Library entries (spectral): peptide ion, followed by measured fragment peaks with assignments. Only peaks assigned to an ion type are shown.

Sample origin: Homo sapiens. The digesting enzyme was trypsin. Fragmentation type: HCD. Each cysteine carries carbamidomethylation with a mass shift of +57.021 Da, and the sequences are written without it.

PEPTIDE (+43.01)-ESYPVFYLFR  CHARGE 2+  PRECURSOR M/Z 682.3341
941.5262, 999 <y7>
136.0760, 510 <imm Y>
745.4042, 296 <y5>
173.0561, 249 <b1>
120.0812, 241 <imm F>
260.0880, 194 <b2>
242.0776, 167 <b2-18>
169.1339, 140 <internal PV-28>
175.1194, 132 <y1>
1191.6224, 132 <y9>
844.4723, 118 <y6>
197.1289, 117 <internal PV>
598.3362, 102 <y4>
145.0610, 84 <a1>
344.1984, 80 <internal PVF>
507.2620, 61 <internal YPVF>
405.1416, 57 <b3-18>
435.2717, 51 <y3>
Posterior probability: 99%

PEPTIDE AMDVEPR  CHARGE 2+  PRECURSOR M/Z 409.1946
615.3058, 999 <y5>
272.1699, 917 <y2>
175.0890, 485 <a2>
500.2797, 418 <y4>
255.1432, 153 <y2-17>
175.1178, 126 <y1>
203.0836, 123 <b2>
318.1100, 105 <b3>
401.2114, 86 <y3>
247.0731, 82 <internal MD>
187.1067, 68 <internal DV-28>
746.3399, 50 <y6>
598.2791, 42 <y5-17>
383.1997, 31 <y3-18>
254.1597, 27 <y2-18>
597.2968, 24 <y5-18>
215.1014, 23 <internal DV>
158.0919, 21 <y1-17>
219.0788, 16 <internal MD-28>
112.0866, 16 <imm R-17>
Posterior probability: 99%

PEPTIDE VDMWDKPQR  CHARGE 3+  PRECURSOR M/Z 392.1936
400.2296, 999 <y3>
643.3517, 969 <y5>
528.3254, 778 <y4>
538.2529, 760 <y8^2+>
415.2191, 695 <y6^2+>
159.0915, 615 <imm W>
480.7381, 464 <y7^2+>
829.4312, 410 <y6>
219.0797, 315 <internal DM-28>
175.1189, 305 <y1>
187.1074, 253 <a2>
215.1030, 245 <b2>
226.1179, 139 <internal PQ>
529.7438, 137 <y8-17^2+>
406.7061, 121 <y6-17^2+>
529.2474, 118 <y8-18^2+>
322.1799, 99 <y5^2+>
247.0746, 98 <internal DM>
Posterior probability: 99%